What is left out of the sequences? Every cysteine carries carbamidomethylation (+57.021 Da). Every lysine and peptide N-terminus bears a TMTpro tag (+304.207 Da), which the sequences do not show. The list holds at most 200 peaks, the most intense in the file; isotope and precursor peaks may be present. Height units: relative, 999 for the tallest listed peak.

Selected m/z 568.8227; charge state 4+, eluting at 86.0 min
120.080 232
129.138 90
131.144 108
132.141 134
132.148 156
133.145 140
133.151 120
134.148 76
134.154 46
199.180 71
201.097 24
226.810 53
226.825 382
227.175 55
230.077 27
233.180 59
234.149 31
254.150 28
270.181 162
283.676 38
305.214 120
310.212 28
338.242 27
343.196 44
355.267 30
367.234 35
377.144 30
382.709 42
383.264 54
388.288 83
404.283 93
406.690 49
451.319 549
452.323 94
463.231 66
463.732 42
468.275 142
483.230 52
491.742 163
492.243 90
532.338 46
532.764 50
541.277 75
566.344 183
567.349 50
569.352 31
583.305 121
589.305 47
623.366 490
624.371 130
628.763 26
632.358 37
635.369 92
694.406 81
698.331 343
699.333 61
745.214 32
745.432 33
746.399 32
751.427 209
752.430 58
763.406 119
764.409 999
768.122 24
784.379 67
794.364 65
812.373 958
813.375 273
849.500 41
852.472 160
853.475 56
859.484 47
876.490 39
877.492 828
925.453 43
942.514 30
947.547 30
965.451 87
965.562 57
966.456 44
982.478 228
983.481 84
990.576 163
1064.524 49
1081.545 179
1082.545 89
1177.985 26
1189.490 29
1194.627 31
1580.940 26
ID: YDDNIGVIILTGAGDK (99%)
Mods: only the fixed ones
Molecular formula: C89[13C]14H168N20[15N]4O32
Theoretical neutral mass: 2271.2608 Da
Observed mass: 2271.262 Da
Residues whose order the peaks leave open: none
Matched peaks: {"129.138": "reporter ion", "131.144": "reporter ion", "132.141": "reporter ion", "132.148": "reporter ion", "133.145": "reporter ion", "133.151": "reporter ion", "134.148": "reporter ion", "134.154": "reporter ion", "199.180": "internal II-CO", "227.175": "internal II", "230.077": "internal DN", "270.181": "internal IGV", "283.676": "y2 2+", "305.214": "whole tag", "343.196": "internal LTGA", "383.264": "internal IGVI", "451.319": "y1", "452.323": "y1 isotope", "468.275": "b1", "566.344": "y2", "567.349": "y2 isotope", "583.305": "b2", "623.366": "y3", "624.371": "y3 isotope", "694.406": "y4", "698.331": "b3", "699.333": "b3 isotope", "751.427": "y5", "752.430": "y5 isotope", "784.379": "a4", "794.364": "b4-H2O", "812.373": "b4", "813.375": "b4 isotope", "852.472": "y6", "853.475": "y6 isotope", "925.453": "b5", "947.547": "y7-H2O", "965.451": "b6-NH3", "965.562": "y7", "966.456": "b6-NH3 isotope", "982.478": "b6", "983.481": "b6 isotope", "1064.524": "b7-NH3", "1081.545": "b7", "1082.545": "b7 isotope", "1194.627": "b8"}

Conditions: The enzyme used for digestion was trypsin. Instrument for these spectra: Orbitrap Fusion Lumos.